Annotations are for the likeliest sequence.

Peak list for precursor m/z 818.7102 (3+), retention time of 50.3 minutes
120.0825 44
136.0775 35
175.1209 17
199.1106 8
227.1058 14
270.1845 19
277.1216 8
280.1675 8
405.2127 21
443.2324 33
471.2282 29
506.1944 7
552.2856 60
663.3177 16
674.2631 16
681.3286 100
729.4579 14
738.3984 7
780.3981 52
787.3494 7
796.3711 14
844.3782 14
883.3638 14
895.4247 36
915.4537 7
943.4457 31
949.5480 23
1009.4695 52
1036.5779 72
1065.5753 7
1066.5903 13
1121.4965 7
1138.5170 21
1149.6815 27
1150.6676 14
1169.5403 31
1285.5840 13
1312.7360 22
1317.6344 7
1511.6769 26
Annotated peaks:
| m/z | ion |
|---|---|
| 120.0825 | imm F |
| 175.1209 | y1 |
| 199.1106 | internal PE-CO |
| 227.1058 | internal PE |
| 270.1845 | b3 |
| 277.1216 | internal EF |
| 405.2127 | y3 |
| 506.1944 | internal FEND |
| 552.2856 | y4 |
| 663.3177 | y5-H2O |
| 681.3286 | y5 |
| 780.3981 | y6 |
| 796.3711 | b7 |
| 895.4247 | y7 |
| 915.4537 | a8 |
| 943.4457 | b8 |
| 1009.4695 | y8 |
| 1121.4965 | y9-NH3 |
| 1138.5170 | y9 |
| 1169.5403 | b10 |
| 1285.5840 | y10 |
| 1511.6769 | y12 |
Assignment: VGIEMEHFPEFENDVEFTER
Confidence: 0.99
Theoretical neutral mass: 2453.0845 Da; Explained intensity: 62%; Protein match: Tyrosine aminotransferase (TAT, P17735); Neutral mass: 2453.109 Da

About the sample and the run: Species sampled: Homo sapiens. Method used for fragmentation: HCD.